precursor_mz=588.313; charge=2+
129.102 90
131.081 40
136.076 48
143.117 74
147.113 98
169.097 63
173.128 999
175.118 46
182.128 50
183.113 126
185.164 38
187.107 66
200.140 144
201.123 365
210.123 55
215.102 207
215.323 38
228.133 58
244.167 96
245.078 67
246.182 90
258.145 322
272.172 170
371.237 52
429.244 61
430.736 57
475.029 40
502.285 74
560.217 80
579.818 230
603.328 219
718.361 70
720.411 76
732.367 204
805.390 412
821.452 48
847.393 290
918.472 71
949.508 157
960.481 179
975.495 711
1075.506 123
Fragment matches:
173.13	a2
975.50	y9
805.39	y7
201.12	b2
258.15	b3
603.33	y5
183.11	b2-H2O
147.11	y1
129.10	y1-H2O
246.18	y2
918.47	y8
718.36	y6
245.08	int. DE
Interpretation: SLGLSDEDIVK
Certainty: high
PTMs: none
Calculated monoisotopic mass: 1174.6081 Da
Bonds covered: 7 of 10
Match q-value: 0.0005
Order not fixed by the main ion series: S1-L2, E7-I9
Looks chimeric with: VDLDETMVPR [z=2] - y1 175.12, b2 215.10, y2 272.17, y3 371.24, y6 732.37, y7 847.39, y8 960.48, y9 1075.51

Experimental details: Source organism: Cricetulus griseus. Sample conditions: strain: CHO-K1 (monoclonal antibody producing); material: cells; medium: SFM-II; treatment: temperature shift to 31 °C. The peptides come from proteins digested with trypsin. Note that the data were acquired on Orbitrap Eclipse with HCD fragmentation.